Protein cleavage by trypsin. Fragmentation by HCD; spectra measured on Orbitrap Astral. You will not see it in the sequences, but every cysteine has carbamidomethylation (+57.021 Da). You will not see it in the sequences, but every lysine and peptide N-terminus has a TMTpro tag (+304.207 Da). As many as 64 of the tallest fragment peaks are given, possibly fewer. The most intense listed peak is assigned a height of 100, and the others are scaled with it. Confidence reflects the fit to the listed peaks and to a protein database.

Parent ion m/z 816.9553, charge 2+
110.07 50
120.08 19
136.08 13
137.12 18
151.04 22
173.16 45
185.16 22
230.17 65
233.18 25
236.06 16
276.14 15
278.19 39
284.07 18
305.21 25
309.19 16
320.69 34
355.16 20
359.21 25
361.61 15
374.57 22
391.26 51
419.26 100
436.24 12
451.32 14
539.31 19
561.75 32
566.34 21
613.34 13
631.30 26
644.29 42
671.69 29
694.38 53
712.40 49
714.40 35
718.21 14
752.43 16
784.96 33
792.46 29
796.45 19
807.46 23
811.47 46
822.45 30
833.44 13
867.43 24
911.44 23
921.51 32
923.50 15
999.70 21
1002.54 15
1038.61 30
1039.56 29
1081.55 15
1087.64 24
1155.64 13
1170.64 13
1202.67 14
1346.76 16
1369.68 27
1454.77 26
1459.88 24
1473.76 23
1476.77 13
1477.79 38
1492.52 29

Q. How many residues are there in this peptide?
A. Length: 8 residues.

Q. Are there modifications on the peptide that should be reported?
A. No.

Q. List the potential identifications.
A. NFQQVCTK [99%]

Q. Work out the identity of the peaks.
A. 451.32 (y(1) +K); 712.40 (y(3) +CT); 811.47 (y(4) +V); 419.26 (b(1) +N); 566.34 (b(2) +F); 694.38 (b(3) +Q); 822.45 (b(4) +Q); 921.51 (b(5) +V); 1081.55 (b(6) +C); 391.26 (a(1)); 120.08 (immonium F); 305.21 (whole tag)

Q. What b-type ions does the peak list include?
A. b1, b2, b3, b4, b5 and b6.